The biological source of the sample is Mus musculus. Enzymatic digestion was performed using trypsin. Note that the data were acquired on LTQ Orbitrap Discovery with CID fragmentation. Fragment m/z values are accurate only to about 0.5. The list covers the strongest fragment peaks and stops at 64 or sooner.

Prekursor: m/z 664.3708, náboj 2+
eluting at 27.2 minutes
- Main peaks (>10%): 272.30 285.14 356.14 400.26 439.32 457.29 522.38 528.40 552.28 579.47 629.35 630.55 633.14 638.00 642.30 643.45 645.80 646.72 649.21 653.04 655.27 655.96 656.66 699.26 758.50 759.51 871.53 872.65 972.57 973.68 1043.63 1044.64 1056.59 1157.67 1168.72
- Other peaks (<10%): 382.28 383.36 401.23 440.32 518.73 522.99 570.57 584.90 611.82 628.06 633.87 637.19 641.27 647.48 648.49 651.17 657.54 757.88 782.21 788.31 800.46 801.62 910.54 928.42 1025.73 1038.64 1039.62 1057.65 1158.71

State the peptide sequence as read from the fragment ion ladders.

Neutral precursor mass: 1326.727 Da, from m/z 664.3708 at charge 2+.

The y series goes from the C-terminus, and its starting value is water plus a proton (19.018):
y2 272.30: +253.28 = a gap (could be P + R, in either order)
y3 400.26: +127.96 = K/Q
y4 528.40: +128.14 = K/Q
y5 629.35: +100.95 = T
y6 758.50: +129.15 = E
y7 871.53: +113.03 = L/I
y8 972.57: +101.04 = T
y9 1043.63: +71.06 = A
y10 1157.67: +114.04 = N
Gap from the last y ion to MH+: 170.06 = L/I with the terminal +57.02

The b series is read from the N-terminus and starts from a proton (1.007):
b2 285.14: +284.13 = a gap (could be F + H, or H + M(+15.99), or K/Q + R, in either order)
b3 356.14: +71.00 = A
b4 457.29: +101.15 = T
b6 699.26: +241.97 = a gap (could be E + L/I, or K/Q + N, in either order)
b7 800.46: +101.20 = T
b8 928.42: +127.96 = K/Q
b9 1056.59: +128.17 = K/Q
Whole peptide (MH+, less water) minus the last b ion: 253.13 = a gap (could be P + R, in either order)

What the steps support is [Carbamidomethyl]-LNATLET(K/Q)(K/Q){253.28}; they leave the rest open. Leu and Ile weigh the same, so both are written L.

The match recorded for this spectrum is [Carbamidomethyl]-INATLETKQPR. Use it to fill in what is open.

253.28: PR, 253.154 by calculation
The peptide's calculated mass is 1326.726 Da.

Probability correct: 90%
Fragment assignments: y8 = 972.57 | precursor-H2O++ = 655.27 | y5 = 629.35 | y9 = 1043.63 | y6 = 758.50 | y3 = 400.26 | y10++ = 579.47 | y7 = 871.53 | y2 = 272.30 | y8 M+1 = 973.68 | y9 M+1 = 1044.64 | b3 = 356.14 | y4 = 528.40 | b9 = 1056.59 | b5-H2O = 552.28 | b2 = 285.14 | y7 M+1 = 872.65 | b4-H2O = 439.32 | y6 M+1 = 759.51 | y9++ = 522.38 | b6 = 699.26 | b4 = 457.29 | y10 = 1157.67 | b8 = 928.42 | b9-NH3 = 1039.62 | b8-H2O = 910.54 | b7 = 800.46 | y3 M+1 = 401.23 | y10 M+1 = 1158.71 | y3-NH3 = 383.36 | b9 M+1 = 1057.65 | y3-H2O = 382.28 | b9-H2O = 1038.64 | y9-H2O = 1025.73 | b7 M+1 = 801.62